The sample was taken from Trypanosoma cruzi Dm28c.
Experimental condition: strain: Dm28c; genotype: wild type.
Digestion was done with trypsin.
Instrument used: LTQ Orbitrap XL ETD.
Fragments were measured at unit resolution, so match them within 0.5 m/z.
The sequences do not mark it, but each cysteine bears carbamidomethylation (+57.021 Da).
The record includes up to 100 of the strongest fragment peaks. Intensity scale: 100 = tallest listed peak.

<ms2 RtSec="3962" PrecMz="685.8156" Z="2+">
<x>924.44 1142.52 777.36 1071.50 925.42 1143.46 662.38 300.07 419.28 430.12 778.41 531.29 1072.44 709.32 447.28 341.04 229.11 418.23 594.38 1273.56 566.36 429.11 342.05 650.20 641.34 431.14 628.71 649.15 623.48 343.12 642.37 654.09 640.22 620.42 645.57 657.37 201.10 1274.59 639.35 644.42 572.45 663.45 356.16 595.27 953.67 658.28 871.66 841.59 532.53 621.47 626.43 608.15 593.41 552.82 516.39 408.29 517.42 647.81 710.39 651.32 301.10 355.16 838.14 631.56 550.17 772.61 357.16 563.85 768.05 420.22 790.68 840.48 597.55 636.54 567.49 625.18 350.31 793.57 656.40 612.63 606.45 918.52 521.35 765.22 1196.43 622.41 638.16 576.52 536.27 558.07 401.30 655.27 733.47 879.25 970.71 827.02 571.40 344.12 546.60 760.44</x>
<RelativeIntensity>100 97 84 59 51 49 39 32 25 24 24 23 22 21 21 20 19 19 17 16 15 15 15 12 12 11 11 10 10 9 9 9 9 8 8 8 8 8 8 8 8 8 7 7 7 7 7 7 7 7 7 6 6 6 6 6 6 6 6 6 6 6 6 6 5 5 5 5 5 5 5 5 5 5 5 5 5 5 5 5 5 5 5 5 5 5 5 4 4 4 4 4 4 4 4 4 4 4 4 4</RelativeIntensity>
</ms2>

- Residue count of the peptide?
  A total of 11 residues.

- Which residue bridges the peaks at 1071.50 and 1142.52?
  The difference is 71.02, which corresponds to alanine (A), residue mass 71.04.

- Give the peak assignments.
  - y3, 418.23
- y4, 531.29
- y5, 662.38
- y6, 777.36
- y7, 924.44
- y8, 1071.50
- y8(2+), 536.27
- y9, 1142.52
- y10, 1273.56
- b2, 229.11
- b3, 300.07
- b4, 447.28
- b5, 594.38
- b6, 709.32
- b7, 840.48
- b10, 1196.43
- y5-H2O, 644.42
- y6-NH3, 760.44
- b4-H2O, 429.11
- a2, 201.10
- a4, 419.28
- b5 M+1, 595.27
- y5 M+1, 663.45
- b6 M+1, 710.39
- y6 M+1, 778.41
- y7 M+1, 925.42
- y8 M+1, 1072.44
- y9 M+1, 1143.46
- y10 M+1, 1274.59

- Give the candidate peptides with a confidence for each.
  PMAFFDMLNER, confident

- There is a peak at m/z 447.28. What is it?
  m/z 447.28 is assigned as b4, that is, the first 4 residues (PMAF), charge 1+.